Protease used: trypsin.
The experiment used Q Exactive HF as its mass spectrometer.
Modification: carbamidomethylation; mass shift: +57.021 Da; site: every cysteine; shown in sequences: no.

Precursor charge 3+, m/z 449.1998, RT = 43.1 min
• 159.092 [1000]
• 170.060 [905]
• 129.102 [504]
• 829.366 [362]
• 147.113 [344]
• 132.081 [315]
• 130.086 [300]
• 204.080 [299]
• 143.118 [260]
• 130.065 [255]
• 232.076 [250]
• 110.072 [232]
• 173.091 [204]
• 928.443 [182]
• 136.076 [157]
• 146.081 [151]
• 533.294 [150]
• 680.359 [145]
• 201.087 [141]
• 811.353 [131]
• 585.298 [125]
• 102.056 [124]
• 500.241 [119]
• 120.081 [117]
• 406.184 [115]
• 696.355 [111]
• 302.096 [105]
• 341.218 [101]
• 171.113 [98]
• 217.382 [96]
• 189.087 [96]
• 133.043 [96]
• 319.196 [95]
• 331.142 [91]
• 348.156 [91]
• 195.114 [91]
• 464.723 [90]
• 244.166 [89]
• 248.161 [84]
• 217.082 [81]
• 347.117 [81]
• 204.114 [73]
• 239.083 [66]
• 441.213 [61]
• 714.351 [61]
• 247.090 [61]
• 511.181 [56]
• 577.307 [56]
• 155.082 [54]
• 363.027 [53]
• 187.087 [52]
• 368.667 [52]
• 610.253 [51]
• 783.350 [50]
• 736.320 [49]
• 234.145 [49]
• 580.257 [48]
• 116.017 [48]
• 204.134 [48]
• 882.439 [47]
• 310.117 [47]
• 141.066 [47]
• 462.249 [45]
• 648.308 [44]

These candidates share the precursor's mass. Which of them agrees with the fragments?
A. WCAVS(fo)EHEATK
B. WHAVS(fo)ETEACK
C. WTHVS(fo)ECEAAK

A fits best.

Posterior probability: 90%
Peak labels: immonium W at 159.09; y1-H2O at 129.10; y7 at 829.37; y1 at 147.11; y1-NH3 at 130.09; immonium H at 110.07; y8 at 928.44; y7-H2O at 811.35; y5 at 585.30; immonium E at 102.06; y9^2 at 500.24; y7-H2O^2 at 406.18; immonium C(cam) at 133.04; y3 at 319.20; internal CAV at 331.14; y8^2 at 464.72; y2 at 248.16; b2 at 347.12; y6 at 714.35; internal S(fo)EHE at 511.18; y10^2 at 580.26